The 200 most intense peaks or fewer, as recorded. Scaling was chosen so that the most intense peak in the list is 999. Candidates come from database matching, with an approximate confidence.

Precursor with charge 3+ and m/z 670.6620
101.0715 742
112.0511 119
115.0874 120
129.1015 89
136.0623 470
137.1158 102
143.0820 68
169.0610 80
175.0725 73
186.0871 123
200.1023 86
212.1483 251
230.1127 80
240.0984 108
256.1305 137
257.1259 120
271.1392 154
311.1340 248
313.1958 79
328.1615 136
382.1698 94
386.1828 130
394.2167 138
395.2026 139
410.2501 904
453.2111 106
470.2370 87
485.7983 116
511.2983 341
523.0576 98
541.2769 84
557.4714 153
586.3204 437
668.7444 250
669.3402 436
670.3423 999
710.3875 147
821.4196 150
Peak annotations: 212.15 y2 +GK[Label:13C(6)15N(2)], 313.20 y3 +T, 410.25 y4 +P, 511.30 y5 +T, 710.39 y7 +AQ, 143.08 b2 +AA, 271.14 b3 +Q, 470.24 b5 +QA, 541.28 b6 +A, 137.12 y1-H2O, 821.42 y8-NH3, 382.17 b4-NH3, 453.21 b5-NH3, 115.09 a2, 230.11 int. AAS, 256.13 int. PTG, 328.16 int. AQQ, 101.07 Q immonium
Call: AAQQAASSSGQGQQAQTPTGK[Label:13C(6)15N(2)]
Certainty: very likely
Calculated mass: 2008.9654 Da
Share of listed intensity explained: 46%
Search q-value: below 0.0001
Organism: Homo sapiens
Order taken from the database: Q4-A5, S7-Q14, A15-Q16, G20-K21

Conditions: Sample: Homo sapiens. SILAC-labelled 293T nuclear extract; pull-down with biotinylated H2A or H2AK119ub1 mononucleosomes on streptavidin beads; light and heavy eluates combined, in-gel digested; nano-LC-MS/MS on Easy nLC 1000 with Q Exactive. Digested with trypsin. How were the spectra acquired? On Q Exactive, using HCD.